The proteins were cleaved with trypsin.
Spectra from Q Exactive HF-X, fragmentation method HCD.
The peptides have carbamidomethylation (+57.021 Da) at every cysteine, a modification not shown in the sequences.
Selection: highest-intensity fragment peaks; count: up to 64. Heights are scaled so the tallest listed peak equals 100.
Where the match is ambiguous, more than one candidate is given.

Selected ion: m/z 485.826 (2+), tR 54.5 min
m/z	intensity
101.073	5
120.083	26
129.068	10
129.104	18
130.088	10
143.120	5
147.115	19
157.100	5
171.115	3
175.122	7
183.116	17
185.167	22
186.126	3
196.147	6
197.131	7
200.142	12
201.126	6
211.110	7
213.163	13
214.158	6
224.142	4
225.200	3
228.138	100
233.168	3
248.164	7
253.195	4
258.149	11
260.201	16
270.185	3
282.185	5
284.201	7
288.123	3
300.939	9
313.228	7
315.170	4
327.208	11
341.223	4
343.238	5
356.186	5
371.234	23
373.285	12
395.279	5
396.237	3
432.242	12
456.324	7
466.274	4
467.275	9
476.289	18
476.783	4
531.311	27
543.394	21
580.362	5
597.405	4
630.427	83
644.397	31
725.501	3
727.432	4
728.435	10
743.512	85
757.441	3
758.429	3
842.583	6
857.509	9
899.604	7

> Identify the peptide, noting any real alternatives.
1. AGVLSGILIK [0.99]

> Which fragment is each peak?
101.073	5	a2
120.083	26	n/a
129.068	10	b2
129.104	18	y1-H2O
130.088	10	y1-NH3
143.120	5	int GI-CO
147.115	19	y1
157.100	5	int GV
171.115	3	int GI
175.122	7	n/a
183.116	17	int LS-H2O
185.167	22	int VL-CO
186.126	3	n/a
196.147	6	n/a
197.131	7	n/a
200.142	12	a3
201.126	6	int LS
211.110	7	n/a
213.163	13	int VL
214.158	6	n/a
224.142	4	n/a
225.200	3	n/a
228.138	100	b3
233.168	3	n/a
248.164	7	n/a
253.195	4	n/a
258.149	11	int LSG
260.201	16	y2
270.185	3	int GVL
282.185	5	n/a
284.201	7	int GIL
288.123	3	n/a
300.939	9	n/a
313.228	7	a4
315.170	4	n/a
327.208	11	n/a
341.223	4	b4
343.238	5	n/a
356.186	5	n/a
371.234	23	int LSGI
373.285	12	y3
395.279	5	n/a
396.237	3	n/a
432.242	12	n/a
456.324	7	n/a
466.274	4	n/a
467.275	9	n/a
476.289	18	n/a
476.783	4	n/a
531.311	27	n/a
543.394	21	y5
580.362	5	n/a
597.405	4	n/a
630.427	83	y6
644.397	31	n/a
725.501	3	y7-H2O
727.432	4	n/a
728.435	10	n/a
743.512	85	y7
757.441	3	n/a
758.429	3	n/a
842.583	6	y8
857.509	9	n/a
899.604	7	y9
Apparently also in the isolation window: LNVLVAWR, 2+, precursor 485.80. Ions: y1 175.122, b3 327.208, y3 432.242, y4 531.311, y5 644.397, y7 857.509